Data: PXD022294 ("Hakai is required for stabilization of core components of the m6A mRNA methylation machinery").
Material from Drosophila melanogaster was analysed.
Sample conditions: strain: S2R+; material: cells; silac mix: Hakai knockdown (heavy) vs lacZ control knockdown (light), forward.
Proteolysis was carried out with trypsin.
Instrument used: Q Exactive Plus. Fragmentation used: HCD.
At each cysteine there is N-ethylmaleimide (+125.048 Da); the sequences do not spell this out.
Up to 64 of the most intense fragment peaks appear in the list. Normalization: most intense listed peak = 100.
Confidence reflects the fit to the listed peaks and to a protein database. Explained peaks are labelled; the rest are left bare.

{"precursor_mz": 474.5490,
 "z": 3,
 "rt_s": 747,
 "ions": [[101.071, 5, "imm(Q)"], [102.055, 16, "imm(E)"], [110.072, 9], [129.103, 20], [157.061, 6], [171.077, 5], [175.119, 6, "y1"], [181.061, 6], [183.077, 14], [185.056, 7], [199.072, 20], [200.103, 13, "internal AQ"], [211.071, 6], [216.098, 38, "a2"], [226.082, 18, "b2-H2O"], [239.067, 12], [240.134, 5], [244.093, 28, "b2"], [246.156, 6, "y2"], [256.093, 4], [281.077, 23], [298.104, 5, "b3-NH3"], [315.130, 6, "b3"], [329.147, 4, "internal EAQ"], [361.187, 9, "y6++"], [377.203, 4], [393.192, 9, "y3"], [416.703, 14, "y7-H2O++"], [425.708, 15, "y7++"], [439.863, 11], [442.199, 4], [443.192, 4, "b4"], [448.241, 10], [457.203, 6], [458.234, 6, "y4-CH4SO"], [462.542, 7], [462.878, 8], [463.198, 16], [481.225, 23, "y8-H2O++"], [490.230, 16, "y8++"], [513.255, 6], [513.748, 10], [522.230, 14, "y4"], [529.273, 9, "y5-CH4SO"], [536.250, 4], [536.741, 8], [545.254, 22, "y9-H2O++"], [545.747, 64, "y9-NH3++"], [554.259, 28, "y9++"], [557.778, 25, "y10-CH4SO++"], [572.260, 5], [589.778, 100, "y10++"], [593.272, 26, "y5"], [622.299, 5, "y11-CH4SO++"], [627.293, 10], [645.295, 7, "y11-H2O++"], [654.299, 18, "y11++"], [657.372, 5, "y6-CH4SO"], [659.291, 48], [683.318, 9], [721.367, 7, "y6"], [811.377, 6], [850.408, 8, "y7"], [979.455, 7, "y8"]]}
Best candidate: NEAQEEKAEM(ox)AR, probability 0.99
PTMs: oxidation on M10; Formula: C55H92N18O24S; Error: -0.1 ppm; Share of listed intensity explained: 65%; Bonds covered: 11 of 11; Observed mass: 1420.625 Da; Residues whose order the peaks leave open: none